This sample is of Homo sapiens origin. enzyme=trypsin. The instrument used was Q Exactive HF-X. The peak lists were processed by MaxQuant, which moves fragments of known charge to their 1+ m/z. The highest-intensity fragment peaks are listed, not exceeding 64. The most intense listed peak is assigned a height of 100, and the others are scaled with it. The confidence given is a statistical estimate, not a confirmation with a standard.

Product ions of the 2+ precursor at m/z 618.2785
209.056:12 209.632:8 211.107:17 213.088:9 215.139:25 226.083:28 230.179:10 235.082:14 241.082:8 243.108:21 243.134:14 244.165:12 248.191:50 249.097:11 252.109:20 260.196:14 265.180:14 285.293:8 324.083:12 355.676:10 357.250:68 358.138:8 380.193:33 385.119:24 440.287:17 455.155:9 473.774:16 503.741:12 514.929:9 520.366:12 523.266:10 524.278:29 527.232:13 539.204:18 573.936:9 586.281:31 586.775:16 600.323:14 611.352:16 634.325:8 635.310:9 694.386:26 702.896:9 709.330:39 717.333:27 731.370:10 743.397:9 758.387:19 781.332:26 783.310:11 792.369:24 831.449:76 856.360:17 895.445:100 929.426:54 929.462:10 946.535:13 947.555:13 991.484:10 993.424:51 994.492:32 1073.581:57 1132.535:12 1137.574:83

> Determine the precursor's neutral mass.
1234.542 Da, found by subtracting 1.00728 from the m/z and multiplying the difference by 2.

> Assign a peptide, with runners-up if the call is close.
LEHM[+15.9949]GNT[+79.9663]PLK, 99%

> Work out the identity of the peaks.
260.196 [y2], 357.250 [y3], 709.330 [y6], 856.360 [y7], 993.424 [y8], 243.134 [b2], 380.193 [b3], 527.232 [b4], 440.287 [y4-H3PO4], 611.352 [y6-H3PO4], 758.387 [y7-H3PO4], 792.369 [y7-CH4SO], 895.445 [y8-H3PO4], 929.426 [y8-CH4SO], 781.332 [b7-H3PO4], 215.139 [a2], 586.281 [parent-CH4SO++]

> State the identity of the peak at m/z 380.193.
Identity of m/z 380.193: b3 - the first 3 residues (LEH), charge 1+.

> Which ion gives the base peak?
Ion y8-H3PO4 is the peak at m/z 895.445: the last 8 residues (HMGNTPLK), charge 1+ after loss of phosphoric acid.

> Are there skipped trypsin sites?
Missed sites: 0.